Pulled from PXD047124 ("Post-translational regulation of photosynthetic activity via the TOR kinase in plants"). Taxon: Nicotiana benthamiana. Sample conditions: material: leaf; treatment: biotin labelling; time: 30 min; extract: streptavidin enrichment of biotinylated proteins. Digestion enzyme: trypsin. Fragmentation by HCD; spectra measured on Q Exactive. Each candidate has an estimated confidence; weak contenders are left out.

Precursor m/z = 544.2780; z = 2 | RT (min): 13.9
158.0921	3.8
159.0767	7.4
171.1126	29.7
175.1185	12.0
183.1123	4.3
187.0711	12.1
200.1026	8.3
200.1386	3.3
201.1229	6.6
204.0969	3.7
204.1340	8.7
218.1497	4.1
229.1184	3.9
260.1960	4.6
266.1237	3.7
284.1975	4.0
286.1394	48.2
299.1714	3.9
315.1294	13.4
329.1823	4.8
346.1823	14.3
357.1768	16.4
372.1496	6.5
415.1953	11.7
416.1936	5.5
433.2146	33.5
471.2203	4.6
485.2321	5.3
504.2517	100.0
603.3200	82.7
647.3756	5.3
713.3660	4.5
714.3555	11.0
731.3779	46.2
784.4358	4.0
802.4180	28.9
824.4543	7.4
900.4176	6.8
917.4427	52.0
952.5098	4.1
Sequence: GIDAQVASGGGR
Conf.: 99%
Calculated monoisotopic mass: 1086.5418 Da; Precursor mass error: -0.3 ppm; Explained intensity: 87%; Cleavages seen: 8 of 11; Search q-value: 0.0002; Order not fixed by the main ion series: G1-I2
Fragment assignments: 504.2517 [y6]; 603.3200 [y7]; 917.4427 [y10]; 286.1394 [b3]; 731.3779 [y8]; 433.2146 [y5]; 171.1126 [b2]; 802.4180 [y9]; 357.1768 [b4]; 346.1823 [y4]; 315.1294 [internal-DAQ]; 187.0711 [internal-DA]; 175.1185 [y1]; 714.3555 [y8-NH3]; 200.1026 [internal-AQ]; 159.0767 [internal-AS]; 900.4176 [y10-NH3]; 201.1229 [internal-ID-CO]; 485.2321 [b5]; 329.1823 [a4]; 713.3660 [y8-H2O]; 299.1714 [internal-AQV]; 229.1184 [internal-ID]; 158.0921 [y1-NH3]